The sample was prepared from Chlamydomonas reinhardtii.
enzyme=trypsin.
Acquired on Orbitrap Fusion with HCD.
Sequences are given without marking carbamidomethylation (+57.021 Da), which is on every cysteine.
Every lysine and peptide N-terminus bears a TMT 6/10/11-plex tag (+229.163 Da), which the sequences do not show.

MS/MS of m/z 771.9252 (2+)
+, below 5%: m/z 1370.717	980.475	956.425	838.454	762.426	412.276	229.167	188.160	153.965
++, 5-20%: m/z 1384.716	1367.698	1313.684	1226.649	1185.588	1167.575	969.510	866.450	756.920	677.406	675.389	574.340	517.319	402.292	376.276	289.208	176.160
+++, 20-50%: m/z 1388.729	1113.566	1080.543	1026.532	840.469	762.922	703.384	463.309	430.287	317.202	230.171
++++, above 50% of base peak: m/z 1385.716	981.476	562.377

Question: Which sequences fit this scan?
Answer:
1. SISGEYDVSK, 99%

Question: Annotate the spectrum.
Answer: whole tag = 230.171, a_1 = 289.208, b_1 = 317.202, y_1 = 376.276, a_2 = 402.292, b_2-18 = 412.276, b_2 = 430.287, y_2 = 463.309, b_3 = 517.319, y_3 = 562.377, b_4 = 574.340, a_5 = 675.389, y_4 = 677.406, b_5 = 703.384, parent-18^2+ = 762.922, a_6 = 838.454, y_5 = 840.469, b_6 = 866.450, y_6 = 969.510, b_7 = 981.476, y_7 = 1026.532, b_8 = 1080.543, y_8 = 1113.566, b_9 = 1167.575, y_9 = 1226.649